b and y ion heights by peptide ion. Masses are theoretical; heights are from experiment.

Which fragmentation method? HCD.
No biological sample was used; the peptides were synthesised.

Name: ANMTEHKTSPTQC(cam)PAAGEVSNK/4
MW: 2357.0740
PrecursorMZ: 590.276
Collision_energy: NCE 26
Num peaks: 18
147.113 9 y1
186.087 6 b2
348.188 7 y3
352.682 5 y7^2
436.727 36 y9^2
442.875 6 b12^3
447.256 13 y4
496.219 22 b13^3
599.780 8 b11^2
633.320 55 y6
663.809 26 b12^2
704.357 61 y7
743.824 100 b13^2
775.394 9 y8
827.869 35 b15^2
863.388 6 b16^2
872.447 32 y9
956.420 7 b18^2

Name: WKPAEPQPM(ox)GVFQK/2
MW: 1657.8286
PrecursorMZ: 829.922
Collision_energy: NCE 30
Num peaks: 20
147.113 7 y1
275.171 13 y2
315.182 39 b2
422.240 14 y3
521.308 1 y4
524.268 15 y9^2
578.330 7 y5
588.790 2 y10^2
612.314 8 b5
672.834 59 y12^2
725.365 3 y6
736.882 15 y13^2
822.418 55 y7
837.425 5 b7
1047.529 82 y9
1176.572 9 y10
1237.603 3 b11
1247.609 6 y11
1344.662 100 y12
1384.672 2 b12

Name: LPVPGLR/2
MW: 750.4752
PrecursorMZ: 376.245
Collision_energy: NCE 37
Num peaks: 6
175.119 30 y1
211.144 17 b2
221.642 8 y4^2
442.277 100 y4
541.346 17 y5
638.398 19 y6

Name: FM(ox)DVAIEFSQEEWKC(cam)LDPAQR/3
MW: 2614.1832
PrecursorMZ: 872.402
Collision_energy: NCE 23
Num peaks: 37
175.119 3 y1
295.111 32 b2
303.178 1 y2
410.138 35 b3
471.267 66 y4
494.256 3 y8^2
509.206 28 b4
580.244 17 b5
586.294 5 y5
587.295 4 y9^2
651.817 2 y10^2
693.328 10 b6
699.378 3 y6
716.338 3 y11^2
780.367 3 y12^2
822.370 6 b7
823.883 15 y13^2
859.409 12 y7
897.417 27 y14^2
961.939 59 y15^2
969.439 2 b8
987.504 4 y8
1015.455 1 b16^2
1018.481 57 y16^2
1053.999 100 y17^2
1056.471 1 b9
1072.969 6 b17^2
1103.533 19 y18^2
1161.047 84 y19^2
1173.583 2 y9
1184.529 1 b10
1234.565 3 y20^2
1302.626 2 y10
1313.572 1 b11
1431.669 1 y11
1442.614 1 b12
1646.759 1 y13

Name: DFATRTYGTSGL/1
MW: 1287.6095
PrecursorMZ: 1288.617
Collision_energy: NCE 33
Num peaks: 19
263.103 8 b2
276.155 2 y3
334.140 10 b3
377.203 2 y4
434.225 3 y5
435.187 7 b4
591.289 18 b5
597.288 7 y6
692.336 6 b6
698.336 4 y7
854.437 4 y8
855.400 4 b7
912.421 2 b8
955.484 3 y9
1013.469 1 b9
1026.521 4 y10
1100.501 4 b10
1157.522 4 b11
1173.590 100 y11

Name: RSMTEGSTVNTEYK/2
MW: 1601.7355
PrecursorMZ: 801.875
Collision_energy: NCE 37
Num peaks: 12
147.113 77 y1
310.176 100 y2
439.219 11 y3
605.271 27 b5
654.309 10 y5
662.293 15 b6
749.325 14 b7
850.372 66 b8
949.441 56 b9
1063.484 39 b10
1293.574 49 b12
1456.637 9 b13

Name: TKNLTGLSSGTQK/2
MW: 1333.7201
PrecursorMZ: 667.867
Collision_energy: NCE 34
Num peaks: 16
147.113 21 y1
230.150 69 b2
275.171 11 y2
344.193 43 b3
376.219 6 y3
433.241 10 y4
457.277 12 b4
520.273 18 y5
607.305 35 y6
617.344 19 y12^2
720.389 11 y7
777.410 55 y8
878.458 96 y9
991.542 47 y10
1105.585 100 y11
1188.622 7 b12

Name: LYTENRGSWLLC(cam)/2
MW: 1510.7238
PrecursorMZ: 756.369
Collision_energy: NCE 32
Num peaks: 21
179.048 100 y1
277.155 10 b2
292.133 58 y2
378.202 2 b3
405.217 4 y3
461.225 1 b8^2
507.245 1 b4
554.265 3 b9^2
591.296 1 y4
610.807 1 b10^2
777.389 5 b6
834.410 2 b7
891.451 2 y7
921.442 11 b8
1005.493 7 y8
1107.522 34 b9
1134.536 5 y9
1220.606 49 b10
1235.584 28 y10
1333.690 20 b11
1398.647 2 y11

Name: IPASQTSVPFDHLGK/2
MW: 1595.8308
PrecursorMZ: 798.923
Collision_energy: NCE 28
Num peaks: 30
147.113 6 y1
204.134 12 y2
211.144 15 b2
282.181 13 b3
317.218 10 y3
369.213 7 b4
454.277 25 y4
497.272 9 b5
569.304 4 y5
598.320 10 b6
640.817 32 b12^2
658.336 8 y12^2
685.352 8 b7
693.854 6 y13^2
697.359 13 b13^2
716.373 2 y6
725.870 9 b14^2
742.381 100 y14^2
784.420 19 b8
813.425 100 y7
912.494 12 y8
999.526 29 y9
1100.573 32 y10
1143.568 8 b11
1228.632 7 y11
1280.627 8 b12
1315.664 19 y12
1386.701 22 y13
1393.711 2 b13
1483.754 2 y14

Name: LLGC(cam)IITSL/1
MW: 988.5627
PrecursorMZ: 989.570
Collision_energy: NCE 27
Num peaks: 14
219.134 2 y2
227.175 4 b2
284.197 3 b3
320.182 4 y3
433.266 5 y4
444.228 69 b4
546.350 4 y5
557.312 100 b5
670.396 59 b6
706.380 2 y6
763.402 5 y7
771.443 24 b7
858.475 15 b8
876.486 2 y8

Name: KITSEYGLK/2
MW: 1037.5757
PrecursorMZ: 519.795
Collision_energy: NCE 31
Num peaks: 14
147.113 11 y1
242.186 7 b2
260.197 3 y2
317.218 9 y3
343.234 2 b3
480.282 15 y4
559.309 2 b5
609.324 4 y5
696.356 14 y6
722.372 1 b6
779.393 8 b7
797.404 100 y7
892.477 7 b8
910.488 44 y8